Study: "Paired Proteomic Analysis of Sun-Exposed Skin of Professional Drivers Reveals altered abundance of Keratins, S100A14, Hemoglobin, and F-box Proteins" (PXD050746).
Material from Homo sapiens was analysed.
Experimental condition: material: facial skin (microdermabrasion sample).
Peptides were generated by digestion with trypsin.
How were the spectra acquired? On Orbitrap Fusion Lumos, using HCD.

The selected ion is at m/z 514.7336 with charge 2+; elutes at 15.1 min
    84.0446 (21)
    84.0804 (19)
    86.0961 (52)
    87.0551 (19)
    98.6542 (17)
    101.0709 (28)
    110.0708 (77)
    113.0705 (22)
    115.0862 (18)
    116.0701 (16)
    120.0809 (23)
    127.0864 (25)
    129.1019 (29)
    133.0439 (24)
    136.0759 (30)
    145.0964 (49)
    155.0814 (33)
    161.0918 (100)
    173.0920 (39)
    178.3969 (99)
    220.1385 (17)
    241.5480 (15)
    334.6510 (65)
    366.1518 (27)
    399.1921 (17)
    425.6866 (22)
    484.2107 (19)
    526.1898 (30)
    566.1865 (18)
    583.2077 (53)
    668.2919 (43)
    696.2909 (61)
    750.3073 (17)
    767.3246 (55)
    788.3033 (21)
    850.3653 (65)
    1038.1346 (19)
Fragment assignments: y2 = 161.0918 | b3 = 366.1518 | b4 = 526.1898 | b5 = 583.2077 | b6 = 696.2909 | b7 = 767.3246 | b5-NH3 = 566.1865 | b7-NH3 = 750.3073 | b8-H2O = 850.3653 | b8-H2O++ = 425.6866 | a1 = 87.0551 | a6 = 668.2919 | int(AT-CO) = 145.0964 | int(AT-H2O) = 155.0814 | int(AT) = 173.0920 | Imm-L/I = 86.0961 | Imm-H = 110.0708 | Imm-C(cam) = 133.0439
Possible peptides:
  NNHC[+57.0215]GIATAA, 0.99
Molecular formula: C40H65N15O15S
Mass error: +2.1 ppm
Matched intensity: 60%
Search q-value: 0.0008
Organism: Homo sapiens
Order not shown by the fragments: N1-H3